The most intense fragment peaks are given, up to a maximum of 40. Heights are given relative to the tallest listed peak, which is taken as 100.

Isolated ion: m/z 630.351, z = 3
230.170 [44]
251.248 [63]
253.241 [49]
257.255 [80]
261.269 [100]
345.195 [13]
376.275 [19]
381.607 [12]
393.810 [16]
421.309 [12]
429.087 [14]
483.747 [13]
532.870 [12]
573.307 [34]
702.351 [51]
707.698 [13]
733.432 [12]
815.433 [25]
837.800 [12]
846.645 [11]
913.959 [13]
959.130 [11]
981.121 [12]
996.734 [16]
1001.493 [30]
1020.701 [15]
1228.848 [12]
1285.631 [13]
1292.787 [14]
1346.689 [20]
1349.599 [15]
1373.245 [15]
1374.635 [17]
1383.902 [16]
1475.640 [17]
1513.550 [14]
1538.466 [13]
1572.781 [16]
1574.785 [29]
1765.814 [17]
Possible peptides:
#1 (+229.16)-DIDELADEINRK(+229.16) - 0.99
Mods: a TMT 6/10/11-plex tag on the N-terminus and a TMT 6/10/11-plex tag on K12
Elemental formula: C75[13C]8H139N19[15N]2O28
Calculated monoisotopic mass: 1888.0308 Da
Backbone bonds with an ion: 6 of 11
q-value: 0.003
Source protein: Structural maintenance of chromosomes protein (MGAL_10B028162, A0A8B6FDQ4)
Taxon: Mytilus galloprovincialis
Measured neutral mass: 1888.031 Da
Residues the ladder does not order: I2-D3, A6-D7, E8-R11
Labelled peaks:
230.170 [44] [intact tag]
251.248 [63] [none]
253.241 [49] [none]
257.255 [80] [none]
261.269 [100] [none]
345.195 [13] [b1]
376.275 [19] [y1]
381.607 [12] [none]
393.810 [16] [none]
421.309 [12] [none]
429.087 [14] [none]
483.747 [13] [none]
532.870 [12] [none]
573.307 [34] [b3]
702.351 [51] [b4]
707.698 [13] [none]
733.432 [12] [none]
815.433 [25] [b5]
837.800 [12] [none]
846.645 [11] [none]
913.959 [13] [none]
959.130 [11] [none]
981.121 [12] [none]
996.734 [16] [none]
1001.493 [30] [b7]
1020.701 [15] [none]
1228.848 [12] [none]
1285.631 [13] [none]
1292.787 [14] [none]
1346.689 [20] [none]
1349.599 [15] [none]
1373.245 [15] [none]
1374.635 [17] [none]
1383.902 [16] [none]
1475.640 [17] [none]
1513.550 [14] [none]
1538.466 [13] [none]
1572.781 [16] [none]
1574.785 [29] [none]
1765.814 [17] [none]

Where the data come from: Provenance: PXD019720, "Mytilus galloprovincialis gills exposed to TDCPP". The specimen is from Mytilus galloprovincialis. Conditions of this sample: run type: fraction series; material: gills; mixed conditions: control, solvent control (acetone) and TDCPP 10 µg/L at 7 and 28 days; extract: high pH reversed-phase peptide fraction; fraction: fraction 3. Protease: trypsin. MS used: LTQ Orbitrap Elite.